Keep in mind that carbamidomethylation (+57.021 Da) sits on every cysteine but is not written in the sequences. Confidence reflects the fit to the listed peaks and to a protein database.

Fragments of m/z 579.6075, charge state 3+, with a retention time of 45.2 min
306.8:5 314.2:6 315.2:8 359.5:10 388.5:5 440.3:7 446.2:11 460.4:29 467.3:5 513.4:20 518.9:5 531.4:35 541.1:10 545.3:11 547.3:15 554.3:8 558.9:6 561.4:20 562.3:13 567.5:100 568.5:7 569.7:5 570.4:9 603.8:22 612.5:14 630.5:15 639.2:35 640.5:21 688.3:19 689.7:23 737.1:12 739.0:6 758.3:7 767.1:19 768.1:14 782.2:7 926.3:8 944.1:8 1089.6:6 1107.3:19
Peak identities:
- y3, 359.5
- y4, 460.4
- y5, 531.4
- y6, 630.5
- b5, 440.3
- b10, 1107.3
- b10++, 554.3
- b11++, 603.8
- b12++, 639.2
- b13++, 689.7
- b15++, 782.2
- y5-H2O, 513.4
- y6-H2O, 612.5
- y9-H2O++, 467.3
- y10-H2O++, 547.3
- y11-H2O++, 640.5
- b10-H2O, 1089.6
- b10-H2O++, 545.3
- a7, 758.3
Assignment: LN[Ammonia-loss]GGDWCGTYVATIAR - doubtful
Neutral mass: 1735.801 Da

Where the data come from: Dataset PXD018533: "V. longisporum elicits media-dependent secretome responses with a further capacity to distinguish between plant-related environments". The sample was prepared from Verticillium longisporum. The protein sample was treated with trypsin for digestion. Measured on LTQ Orbitrap Velos (CID). Fragment tolerance: 0.5 m/z.